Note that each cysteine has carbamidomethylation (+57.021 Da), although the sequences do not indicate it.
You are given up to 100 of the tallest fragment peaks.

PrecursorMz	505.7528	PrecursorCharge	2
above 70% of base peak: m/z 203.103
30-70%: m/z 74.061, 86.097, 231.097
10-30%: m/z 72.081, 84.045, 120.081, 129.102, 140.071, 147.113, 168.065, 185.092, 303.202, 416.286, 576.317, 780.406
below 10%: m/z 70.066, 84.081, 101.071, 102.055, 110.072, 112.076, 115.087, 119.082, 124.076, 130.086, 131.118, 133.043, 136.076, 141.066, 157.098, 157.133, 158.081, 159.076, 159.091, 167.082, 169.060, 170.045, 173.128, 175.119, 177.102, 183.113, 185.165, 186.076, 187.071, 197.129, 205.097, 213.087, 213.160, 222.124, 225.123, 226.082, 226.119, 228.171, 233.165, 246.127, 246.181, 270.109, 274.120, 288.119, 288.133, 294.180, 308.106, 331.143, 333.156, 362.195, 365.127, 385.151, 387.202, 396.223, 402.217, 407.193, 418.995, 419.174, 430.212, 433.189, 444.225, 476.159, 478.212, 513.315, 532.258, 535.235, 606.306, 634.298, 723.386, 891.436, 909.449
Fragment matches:
147.113 y1 +K
246.181 y2 +V
303.202 y3 +G
416.286 y4 +L
576.317 y5 +C
723.386 y6 +F
362.195 y6^2
780.406 y7 +G
909.449 y8 +E
231.097 b2 +TE
288.119 b3 +G
129.102 y1-H2O
130.086 y1-NH3
228.171 y2-H2O
891.436 y8-H2O
213.087 b2-H2O
270.109 b3-H2O
74.061 a1
203.103 a2
157.098 internal GV
159.076 internal EG-CO
169.060 internal EG-H2O
177.102 internal GF-CO
187.071 internal EG
205.097 internal GF
246.127 internal CL-CO
274.120 internal CL
308.106 internal FC
331.143 internal CLG
365.127 internal GFC
430.212 internal CLGV
478.212 internal GFCL
72.081 immonium V
84.045 immonium E-H2O
84.081 immonium K-NH3
86.097 immonium L/I
102.055 immonium E
120.081 immonium F
133.043 immonium C(cam)
Proposed peptides:
1) TEGFCLGVK 99%
Theoretical neutral mass: 1009.4903 Da
Mass error: +0.8 ppm
Share of listed intensity explained: 73%
Bonds covered: 8 of 8
Taxon: Dicentrarchus labrax
Observed mass: 1009.491 Da

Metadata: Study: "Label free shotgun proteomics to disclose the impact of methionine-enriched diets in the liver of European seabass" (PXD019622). The sample comes from Dicentrarchus labrax. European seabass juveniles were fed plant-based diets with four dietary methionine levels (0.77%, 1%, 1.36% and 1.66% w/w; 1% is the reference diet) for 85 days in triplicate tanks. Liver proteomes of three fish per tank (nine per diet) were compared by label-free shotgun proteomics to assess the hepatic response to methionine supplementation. Recorded for this sample: material: liver; time: 85 days of feeding. Digested with trypsin. Acquisition instrument: Q Exactive.